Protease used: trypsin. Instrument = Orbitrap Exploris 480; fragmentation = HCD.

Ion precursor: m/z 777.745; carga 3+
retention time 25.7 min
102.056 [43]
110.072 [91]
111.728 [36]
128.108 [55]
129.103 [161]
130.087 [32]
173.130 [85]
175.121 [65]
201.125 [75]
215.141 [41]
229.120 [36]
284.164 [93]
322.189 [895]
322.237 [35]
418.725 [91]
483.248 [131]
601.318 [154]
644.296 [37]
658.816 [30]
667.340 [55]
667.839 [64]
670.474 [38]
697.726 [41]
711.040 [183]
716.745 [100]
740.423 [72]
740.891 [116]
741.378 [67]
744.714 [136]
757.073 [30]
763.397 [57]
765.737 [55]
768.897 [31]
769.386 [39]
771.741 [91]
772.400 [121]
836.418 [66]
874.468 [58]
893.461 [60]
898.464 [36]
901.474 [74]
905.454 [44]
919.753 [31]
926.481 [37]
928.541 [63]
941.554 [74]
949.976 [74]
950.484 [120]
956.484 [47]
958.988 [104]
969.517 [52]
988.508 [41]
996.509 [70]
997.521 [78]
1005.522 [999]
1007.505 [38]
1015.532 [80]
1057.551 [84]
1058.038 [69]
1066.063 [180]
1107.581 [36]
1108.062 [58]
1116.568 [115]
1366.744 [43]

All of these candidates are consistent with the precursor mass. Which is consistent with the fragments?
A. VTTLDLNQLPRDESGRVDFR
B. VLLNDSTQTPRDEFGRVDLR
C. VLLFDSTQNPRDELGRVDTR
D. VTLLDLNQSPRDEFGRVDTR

VTTLDLNQLPRDESGRVDFR, choice A. Series b and y, matched ions: 14 for A, 2 for B, 2 for C and 5 for D.

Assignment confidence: confident, 99%
Interpreted peaks:
y1: 175.121
y2: 322.189
y7^2+: 418.725
y8^2+: 483.248
y11^2+: 667.340
y15^2+: 901.474
y16^2+: 958.988
y17^2+: 1015.532
y18^2+: 1066.063
y18^3+: 711.040
y19^2+: 1116.568
b2: 201.125
b12: 1366.744
b16^2+: 898.464
b18^2+: 1005.522
y14-17^2+: 836.418
y16-18^2+: 949.976
y16-17^2+: 950.484
y18-17^2+: 1057.551
y19-18^2+: 1107.581
y19-17^2+: 1108.062
b3-18: 284.164
b18-18^2+: 996.509
a2: 173.130
p-18^3+: 771.741
TL internal: 215.141
LD internal: 229.120
imm E: 102.056
y11^2+ isotope: 667.839